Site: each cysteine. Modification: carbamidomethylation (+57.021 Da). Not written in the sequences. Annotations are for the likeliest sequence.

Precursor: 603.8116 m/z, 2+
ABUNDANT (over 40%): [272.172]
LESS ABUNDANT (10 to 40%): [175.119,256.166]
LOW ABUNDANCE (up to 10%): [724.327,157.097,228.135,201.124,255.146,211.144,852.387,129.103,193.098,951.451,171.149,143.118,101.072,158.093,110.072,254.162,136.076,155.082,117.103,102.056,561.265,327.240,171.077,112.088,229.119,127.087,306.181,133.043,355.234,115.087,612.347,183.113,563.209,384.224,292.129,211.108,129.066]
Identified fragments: 175.119 is y1, 272.172 is y2, 561.265 is y5, 724.327 is y6, 852.387 is y7, 951.451 is y8, 157.097 is b2, 256.166 is b3, 355.234 is b4, 158.093 is y1-NH3, 254.162 is y2-H2O, 255.146 is y2-NH3, 129.103 is a2, 327.240 is a4, 228.135 is internal-VQ, 292.129 is internal-QY, 384.224 is internal-GVVQ, 101.072 is Q immonium, 112.088 is R-NH3 immonium, 136.076 is Y immonium
Putative peptide: VGVVQYSSDPR (99%)
Molecular formula: C52H83N15O18; Calculated mass: 1205.6041 Da; Backbone bonds with an ion: 7 of 10; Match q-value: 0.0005; Order not shown by the fragments: V1-G2, S7-D9

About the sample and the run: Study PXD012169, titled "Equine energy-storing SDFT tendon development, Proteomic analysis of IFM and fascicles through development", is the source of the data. The material is from Equus caballus. The sample: material: superficial digital flexor tendon interfascicular matrix; time: foetus (6-9 months gestation). Cleavage enzyme: trypsin. The data come from Q Exactive.